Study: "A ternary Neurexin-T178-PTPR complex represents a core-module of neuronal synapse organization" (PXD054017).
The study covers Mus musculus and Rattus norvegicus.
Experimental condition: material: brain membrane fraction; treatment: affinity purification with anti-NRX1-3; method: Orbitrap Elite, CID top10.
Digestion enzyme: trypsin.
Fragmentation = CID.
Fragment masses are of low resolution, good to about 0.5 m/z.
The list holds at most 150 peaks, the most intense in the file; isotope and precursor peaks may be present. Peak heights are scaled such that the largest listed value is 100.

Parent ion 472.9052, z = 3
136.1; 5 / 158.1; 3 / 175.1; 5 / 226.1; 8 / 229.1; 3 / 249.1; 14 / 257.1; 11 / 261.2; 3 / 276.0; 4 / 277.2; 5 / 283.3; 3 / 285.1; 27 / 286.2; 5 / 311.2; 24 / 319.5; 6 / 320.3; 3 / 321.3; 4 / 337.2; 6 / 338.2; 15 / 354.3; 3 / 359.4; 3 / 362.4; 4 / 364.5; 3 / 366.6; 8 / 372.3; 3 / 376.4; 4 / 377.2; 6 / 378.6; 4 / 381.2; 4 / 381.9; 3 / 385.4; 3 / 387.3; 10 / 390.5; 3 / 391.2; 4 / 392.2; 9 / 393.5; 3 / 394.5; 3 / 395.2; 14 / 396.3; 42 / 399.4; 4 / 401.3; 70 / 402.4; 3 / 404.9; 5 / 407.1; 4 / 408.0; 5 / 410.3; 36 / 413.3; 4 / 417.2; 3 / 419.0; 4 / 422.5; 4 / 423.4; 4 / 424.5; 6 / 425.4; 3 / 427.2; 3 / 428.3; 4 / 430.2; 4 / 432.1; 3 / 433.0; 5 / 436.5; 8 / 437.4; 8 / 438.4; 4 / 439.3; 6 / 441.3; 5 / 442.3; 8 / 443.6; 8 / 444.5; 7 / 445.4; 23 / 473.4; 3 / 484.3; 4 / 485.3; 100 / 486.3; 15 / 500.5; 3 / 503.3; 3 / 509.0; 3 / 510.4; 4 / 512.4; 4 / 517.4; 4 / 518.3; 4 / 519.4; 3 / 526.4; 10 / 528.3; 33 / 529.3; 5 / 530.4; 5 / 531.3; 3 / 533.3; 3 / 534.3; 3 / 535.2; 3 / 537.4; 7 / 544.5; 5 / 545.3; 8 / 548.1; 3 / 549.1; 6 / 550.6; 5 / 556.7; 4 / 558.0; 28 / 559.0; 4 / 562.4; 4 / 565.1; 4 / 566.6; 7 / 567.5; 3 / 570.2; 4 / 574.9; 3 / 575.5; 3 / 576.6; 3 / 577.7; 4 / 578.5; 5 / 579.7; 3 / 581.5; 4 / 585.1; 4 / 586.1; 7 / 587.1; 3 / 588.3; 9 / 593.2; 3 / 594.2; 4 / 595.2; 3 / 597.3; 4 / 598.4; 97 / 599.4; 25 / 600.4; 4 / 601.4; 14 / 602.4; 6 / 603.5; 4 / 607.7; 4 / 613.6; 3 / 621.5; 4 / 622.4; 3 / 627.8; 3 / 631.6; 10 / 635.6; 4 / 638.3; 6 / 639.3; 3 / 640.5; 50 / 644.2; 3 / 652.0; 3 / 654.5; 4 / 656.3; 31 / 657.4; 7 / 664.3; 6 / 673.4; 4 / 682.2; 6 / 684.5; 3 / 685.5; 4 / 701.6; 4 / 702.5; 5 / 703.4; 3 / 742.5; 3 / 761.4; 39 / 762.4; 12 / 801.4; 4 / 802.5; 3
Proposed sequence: HFQDKYLFYR
Certainty: secure, 99%
Chemical formula: C69H93N17O16
Theoretical neutral mass: 1415.6986 Da
Precursor mass error: -3.4 ppm
Intensity explained: 50%
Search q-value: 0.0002
Precursor neutral mass: 1415.694 Da
Residues the ladder does not order: Q3-D4, Y9-R10
Ions assigned: 136.1 is immonium Y, 257.1 is a2, 285.1 is b2, 338.2 is y2, 395.2 is b3-H2O, 401.3 is b6-H2O(2+), 410.3 is b6(2+), 445.4 is y6(2+), 485.3 is y3, 486.3 is y3+i, 528.3 is b4, 529.3 is b4+i, 558.0 is y8-H2O(2+), 598.4 is y4, 599.4 is y4+i, 640.5 is y9(2+), 656.3 is b5, 657.4 is b5+i, 761.4 is y5, 762.4 is y5+i